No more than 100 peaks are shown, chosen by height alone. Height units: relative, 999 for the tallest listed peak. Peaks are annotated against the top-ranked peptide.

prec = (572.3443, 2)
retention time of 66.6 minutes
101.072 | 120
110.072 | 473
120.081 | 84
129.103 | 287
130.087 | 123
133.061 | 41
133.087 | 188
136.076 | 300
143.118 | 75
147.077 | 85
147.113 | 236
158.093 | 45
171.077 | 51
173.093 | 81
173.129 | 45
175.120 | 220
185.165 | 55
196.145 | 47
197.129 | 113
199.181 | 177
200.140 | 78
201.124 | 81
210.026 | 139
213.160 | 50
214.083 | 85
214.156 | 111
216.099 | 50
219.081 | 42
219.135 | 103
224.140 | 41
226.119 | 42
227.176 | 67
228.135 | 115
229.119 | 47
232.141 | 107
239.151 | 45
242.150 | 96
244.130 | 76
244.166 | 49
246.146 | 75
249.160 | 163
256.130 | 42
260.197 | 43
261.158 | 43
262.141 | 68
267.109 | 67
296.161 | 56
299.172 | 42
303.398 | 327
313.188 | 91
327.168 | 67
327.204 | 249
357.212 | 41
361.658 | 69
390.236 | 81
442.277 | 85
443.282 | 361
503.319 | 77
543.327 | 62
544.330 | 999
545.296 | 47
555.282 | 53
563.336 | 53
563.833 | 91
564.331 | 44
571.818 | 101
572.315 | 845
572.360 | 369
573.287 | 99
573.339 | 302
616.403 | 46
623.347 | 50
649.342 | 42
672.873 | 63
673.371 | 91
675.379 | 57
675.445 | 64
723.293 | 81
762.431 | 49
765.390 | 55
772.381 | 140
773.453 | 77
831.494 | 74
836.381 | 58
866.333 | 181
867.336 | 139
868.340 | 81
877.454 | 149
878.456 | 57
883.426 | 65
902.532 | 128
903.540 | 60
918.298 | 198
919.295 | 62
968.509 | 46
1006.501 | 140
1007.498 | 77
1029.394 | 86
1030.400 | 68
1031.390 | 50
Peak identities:
| m/z | ion |
|---|---|
| 147.113 | y1+ +K |
| 262.141 | y2+ +D |
| 390.236 | y3+ +K |
| 503.319 | y4+ +I |
| 616.403 | y5+ +L |
| 831.494 | y7+ +SQ |
| 902.532 | y8+ +A |
| 242.150 | b2+ +QL |
| 313.188 | b3+ +A |
| 129.103 | y1-H2O+ |
| 130.087 | y1-NH3+ |
| 244.130 | y2-H2O+ |
| 224.140 | b2-H2O+ |
| 296.161 | b3-NH3+ |
| 623.347 | b6-H2O+ |
| 101.072 | a1+ |
| 214.156 | a2+ |
| 563.336 | prec-H2O++ |
| 563.833 | prec-NH3++ |
| 564.331 | prec-NH3++ isotope |
| 903.540 | y8+ isotope |
Top hit: QLASQLIKDK - confident
Chemical formula: C50H90N14O16 | Calculated mass: 1142.6659 Da | Precursor mass error: +7.1 ppm | From protein: Mitochondrial glutamate carrier 2 (GC1, Q9VGF7) | Protein positions: 171-180 | Taxon: Drosophila melanogaster | Precursor neutral mass: 1142.674 Da | Order not fixed by the main ion series: Q1-L2, S4-Q5

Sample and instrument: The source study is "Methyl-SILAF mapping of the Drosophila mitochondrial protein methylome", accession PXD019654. Taxon: Drosophila melanogaster. Digestion protease: trypsin. Fragmentation | HCD.